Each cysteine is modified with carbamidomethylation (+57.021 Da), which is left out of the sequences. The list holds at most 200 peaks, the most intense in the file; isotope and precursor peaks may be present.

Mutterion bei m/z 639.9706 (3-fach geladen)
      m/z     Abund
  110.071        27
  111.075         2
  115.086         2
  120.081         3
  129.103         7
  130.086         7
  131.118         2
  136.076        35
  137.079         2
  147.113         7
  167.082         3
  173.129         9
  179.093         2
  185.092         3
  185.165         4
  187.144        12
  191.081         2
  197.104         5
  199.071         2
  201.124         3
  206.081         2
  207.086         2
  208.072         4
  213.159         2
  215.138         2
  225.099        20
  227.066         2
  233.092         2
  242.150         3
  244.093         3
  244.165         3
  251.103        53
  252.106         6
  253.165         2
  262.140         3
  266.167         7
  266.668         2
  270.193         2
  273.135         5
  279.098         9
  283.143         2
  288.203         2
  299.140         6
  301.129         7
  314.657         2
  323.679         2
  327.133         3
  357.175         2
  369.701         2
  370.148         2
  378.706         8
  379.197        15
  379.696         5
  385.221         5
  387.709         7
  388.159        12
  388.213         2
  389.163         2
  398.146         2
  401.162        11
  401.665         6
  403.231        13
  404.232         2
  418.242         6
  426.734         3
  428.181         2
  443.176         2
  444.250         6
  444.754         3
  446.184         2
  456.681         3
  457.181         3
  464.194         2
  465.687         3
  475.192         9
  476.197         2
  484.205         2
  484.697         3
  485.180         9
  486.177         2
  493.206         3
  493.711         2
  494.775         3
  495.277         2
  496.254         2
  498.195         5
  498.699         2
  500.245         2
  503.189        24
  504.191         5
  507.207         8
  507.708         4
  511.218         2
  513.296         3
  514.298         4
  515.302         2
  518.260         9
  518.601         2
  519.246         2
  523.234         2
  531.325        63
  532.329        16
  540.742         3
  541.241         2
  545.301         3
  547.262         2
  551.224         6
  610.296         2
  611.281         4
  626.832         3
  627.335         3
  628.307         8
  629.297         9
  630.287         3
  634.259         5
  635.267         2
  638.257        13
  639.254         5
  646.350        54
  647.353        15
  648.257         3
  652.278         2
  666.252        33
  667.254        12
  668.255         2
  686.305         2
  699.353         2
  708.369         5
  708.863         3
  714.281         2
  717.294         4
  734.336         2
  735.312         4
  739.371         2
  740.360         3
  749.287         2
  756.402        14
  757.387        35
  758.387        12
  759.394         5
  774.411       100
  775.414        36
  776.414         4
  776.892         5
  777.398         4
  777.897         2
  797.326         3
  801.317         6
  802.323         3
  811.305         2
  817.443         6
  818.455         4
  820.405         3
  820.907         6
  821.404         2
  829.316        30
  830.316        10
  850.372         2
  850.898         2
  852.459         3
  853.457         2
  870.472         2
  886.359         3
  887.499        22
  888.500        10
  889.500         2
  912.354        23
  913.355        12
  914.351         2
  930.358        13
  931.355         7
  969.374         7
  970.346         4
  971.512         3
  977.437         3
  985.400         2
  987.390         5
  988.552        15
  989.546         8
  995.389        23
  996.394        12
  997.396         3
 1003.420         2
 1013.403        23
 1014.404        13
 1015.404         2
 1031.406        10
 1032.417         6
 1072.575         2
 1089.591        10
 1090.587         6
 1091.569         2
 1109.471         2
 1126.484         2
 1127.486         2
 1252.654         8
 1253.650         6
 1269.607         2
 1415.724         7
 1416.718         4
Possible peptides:
1) DYSHYYTTIQDLRDK (0.99)
Modified residues: none
Calculated mass: 1916.8905 Da
Share of listed intensity explained: 79%
Cleavages seen: 13 of 14
Protein match: Keratin, type I cytoskeletal 19 (KRT19, P08727)
Protein's organism: Homo sapiens
Observed mass: 1916.890 Da
Order not shown by the fragments: D1-Y2
Peak annotations:
110.07  immonium H
111.08  immonium H isotope
129.10  y1-H2O
130.09  y1-NH3
136.08  immonium Y
137.08  immonium Y isotope
147.11  y1
187.14  internal-TI-CO
197.10  internal-SH-CO
207.09  internal-SH-H2O
215.14  internal-TI
225.10  internal-SH
242.15  internal-IQ
244.09  internal-QD
251.10  a2
252.11  a2 isotope
262.14  y2
266.17  y4^2+
266.67  y4^2+ isotope
270.19  internal-LR
273.14  internal-HY-CO
279.10  b2
299.14  internal-YY-CO
301.13  internal-HY
323.68  y5^2+
327.13  internal-YY
357.18  internal-IQD
370.15  internal-YSH-H2O
378.71  y6-H2O^2+
379.20  y6-NH3^2+
379.70  y6-NH3^2+ isotope
385.22  internal-DLR
387.71  y6^2+
388.16  internal-YSH
388.21  y6^2+ isotope
389.16  internal-YSH isotope
418.24  y3
428.18  internal-YYT
444.25  y7^2+
444.75  y7^2+ isotope
456.68  b7-H2O^2+
464.19  internal-HYY
465.69  b7^2+
475.19  a4
476.20  a4 isotope
485.18  b4-H2O
494.78  y8^2+
495.28  y8^2+ isotope
500.25  internal-DLRD
503.19  b4
504.19  b4 isotope
507.21  b8-H2O^2+
507.71  b8-H2O^2+ isotope
514.30  y4-NH3
515.30  y4-NH3 isotope
518.26  y12^3+
531.33  y4
532.33  y4 isotope
545.30  y9^2+
551.22  internal-YSHY
626.83  y10^2+
627.34  y10^2+ isotope
638.26  a5
646.35  y5
647.35  y5 isotope
666.25  b5
667.25  b5 isotope
668.26  b5 2nd isotope
699.35  y11-H2O^2+
708.37  y11^2+
756.40  y6-H2O
757.39  y6-NH3
758.39  y6-NH3 isotope
759.39  y6-NH3 2nd isotope
774.41  y6
775.41  y6 isotope
776.41  y6 2nd isotope
776.89  y12^2+
777.40  y12^2+ isotope
777.90  y12^2+ 2nd isotope
801.32  a6
802.32  a6 isotope
811.31  b6-H2O
820.41  y13^2+
820.91  y13^2+ isotope
821.40  y13^2+ 2nd isotope
829.32  b6
830.32  b6 isotope
870.47  y7-NH3
887.50  y7
888.50  y7 isotope
889.50  y7 2nd isotope
912.35  b7-H2O
913.36  b7-H2O isotope
914.35  b7-H2O 2nd isotope
930.36  b7
931.36  b7 isotope
971.51  y8-NH3
988.55  y8
989.55  y8 isotope
1003.42  a8
1013.40  b8-H2O
1014.40  b8-H2O isotope
1015.40  b8-H2O 2nd isotope
1031.41  b8
1032.42  b8 isotope
1089.59  y9
1090.59  y9 isotope
1126.48  b9-H2O
1127.49  b9-H2O isotope
1252.65  y10
1253.65  y10 isotope
1415.72  y11
1416.72  y11 isotope

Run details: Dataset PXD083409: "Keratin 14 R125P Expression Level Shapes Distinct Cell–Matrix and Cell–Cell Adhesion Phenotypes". Species: Homo sapiens. Sample details: material: integrin adhesion complexes from keratinocytes; time: 72 h culture; extract: DTBP-crosslinked integrin adhesion complex isolation, in-gel trypsin digestion. Proteolysis: trypsin. The instrument used was Q Exactive HF.